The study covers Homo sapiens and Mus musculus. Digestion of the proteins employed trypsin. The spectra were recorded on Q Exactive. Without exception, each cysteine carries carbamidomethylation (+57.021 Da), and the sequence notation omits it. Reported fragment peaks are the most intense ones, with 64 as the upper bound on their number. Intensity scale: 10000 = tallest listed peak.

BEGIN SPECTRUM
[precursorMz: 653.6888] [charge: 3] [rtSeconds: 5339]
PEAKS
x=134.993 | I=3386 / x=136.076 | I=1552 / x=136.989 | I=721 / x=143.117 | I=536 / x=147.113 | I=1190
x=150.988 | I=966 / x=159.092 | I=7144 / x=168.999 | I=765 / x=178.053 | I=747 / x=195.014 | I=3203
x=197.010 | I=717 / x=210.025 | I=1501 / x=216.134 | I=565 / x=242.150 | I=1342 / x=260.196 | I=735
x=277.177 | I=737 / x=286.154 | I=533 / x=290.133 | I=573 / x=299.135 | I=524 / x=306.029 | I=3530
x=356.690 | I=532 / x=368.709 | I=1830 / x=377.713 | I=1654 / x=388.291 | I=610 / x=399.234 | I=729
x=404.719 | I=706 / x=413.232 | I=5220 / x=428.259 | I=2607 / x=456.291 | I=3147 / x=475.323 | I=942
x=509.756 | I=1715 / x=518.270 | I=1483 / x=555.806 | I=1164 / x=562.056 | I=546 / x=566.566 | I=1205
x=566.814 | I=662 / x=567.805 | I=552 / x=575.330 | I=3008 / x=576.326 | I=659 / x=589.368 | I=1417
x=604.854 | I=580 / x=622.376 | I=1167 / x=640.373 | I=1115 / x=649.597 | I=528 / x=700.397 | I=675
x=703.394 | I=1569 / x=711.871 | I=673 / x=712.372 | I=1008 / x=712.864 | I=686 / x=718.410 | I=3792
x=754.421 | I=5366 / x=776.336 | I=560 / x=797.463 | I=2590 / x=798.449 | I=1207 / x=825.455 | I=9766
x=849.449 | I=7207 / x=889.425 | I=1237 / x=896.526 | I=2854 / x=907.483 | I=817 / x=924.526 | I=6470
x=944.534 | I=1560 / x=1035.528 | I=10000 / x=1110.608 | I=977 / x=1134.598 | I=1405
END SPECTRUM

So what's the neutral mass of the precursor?
The expression (m/z − 1.00728) × 3 evaluates to 1958.045 Da.

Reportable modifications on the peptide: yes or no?
No, nothing to report.

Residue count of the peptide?
A total of 17 residues.

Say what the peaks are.
147.113: y1, 260.196: y2, 388.291: y3, 475.323: y4, 589.368: y5, 718.410: y6, 849.449: y7, 1035.528: y8, 518.270: y8^2, 1134.598: y9, 567.805: y9^2, 456.291: b4, 277.177: b5^2, 640.373: b6, 754.421: b7, 377.713: b7^2, 825.455: b8, 413.232: b8^2, 924.526: b9, 1110.608: b10, 555.806: b10^2, 700.397: y6-18, 509.756: y8-17^2, 368.709: b7-18^2, 404.719: b8-17^2, 797.463: a8, 896.526: a9, 216.134: int(SK), 286.154: int(VW), 299.135: int(PSN), 159.092: imm W

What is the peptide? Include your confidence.
SRVLPSNAVWMENSKLK 0.99